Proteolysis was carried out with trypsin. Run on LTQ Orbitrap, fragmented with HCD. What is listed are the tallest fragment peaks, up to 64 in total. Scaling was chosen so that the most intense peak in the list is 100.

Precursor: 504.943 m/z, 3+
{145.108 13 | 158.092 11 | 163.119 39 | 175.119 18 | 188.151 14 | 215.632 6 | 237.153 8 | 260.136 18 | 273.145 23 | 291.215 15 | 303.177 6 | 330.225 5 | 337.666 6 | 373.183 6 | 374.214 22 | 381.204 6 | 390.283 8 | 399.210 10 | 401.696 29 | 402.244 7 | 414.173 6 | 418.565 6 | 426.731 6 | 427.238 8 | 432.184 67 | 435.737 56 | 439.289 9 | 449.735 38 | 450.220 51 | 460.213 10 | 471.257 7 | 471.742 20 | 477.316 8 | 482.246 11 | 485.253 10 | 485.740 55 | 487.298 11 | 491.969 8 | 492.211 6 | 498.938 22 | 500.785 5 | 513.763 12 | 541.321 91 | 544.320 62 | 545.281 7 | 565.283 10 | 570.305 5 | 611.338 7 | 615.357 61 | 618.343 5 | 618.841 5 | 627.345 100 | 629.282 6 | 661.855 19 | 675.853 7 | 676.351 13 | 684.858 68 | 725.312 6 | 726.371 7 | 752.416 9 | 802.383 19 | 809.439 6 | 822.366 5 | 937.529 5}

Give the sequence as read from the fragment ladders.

The 3+ precursor at m/z 504.943 corresponds to a neutral mass of 1511.807 Da.

With water plus a proton (19.018) as the starting point, the y ladder from the C-terminus reads:
y1 175.119: +156.101 = R
y ion 303.177: +128.058 = a gap consistent with Q, or A + G
y ion 374.214: +71.037 = A
y ion 487.298: +113.084 = L/I
y ion 544.320: +57.022 = G
y ion 615.357: +71.037 = A
y ion 752.416: +137.059 = H
y ion 809.439: +57.023 = G
Intact peptide (MH+) less the final y ion: 703.38 = residues left unassigned

Reading the b ions from the N-terminus, with a proton (1.007) as the start:
b1 260.136: +259.129 = tentatively D, after taking off the terminal +144.10
b3 432.184: +172.048 = a gap consistent with D + G

Between the cleavages of b 432.184 and y 809.439, by the precursor mass: 272.20 = K(+144.10)

Reading, N- to C-terminus: <gap 259.129><gap 172.048>K[iTRAQ4plex]GHAGLA<gap 128.058>R (unresolved stretches are given as masses). L is written for L/I.

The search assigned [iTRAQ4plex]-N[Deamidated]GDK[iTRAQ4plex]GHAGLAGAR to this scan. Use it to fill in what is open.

Gap 259.129 -> [iTRAQ4plex]-N[Deamidated] (259.129)
Gap 172.048 -> GD (172.048)
Gap 128.058 -> GA (128.059)
Whole peptide: calculated 1511.805 Da, measured 1511.807.

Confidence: 0.99
Peaks accounted for: 145.108 whole tag, 158.092 y1-NH3+, 175.119 y1+, 260.136 b1+, 303.177 y3+, 330.225 internal K[iTRAQ4plex]G, 374.214 y4+, 381.204 b5++, 414.173 b3-H2O+, 418.565 y12+++, 432.184 b3+, 449.735 b6++, 485.253 b7++, 487.298 y5+, 498.938 precursor-H2O+++, 513.763 b8++, 541.321 y10++, 544.320 y6+, 570.305 b9++, 615.357 y7+, 618.343 y12-H2O++, 618.841 y12-H2O++ isotope, 627.345 y12++, 752.416 y8+, 809.439 y9+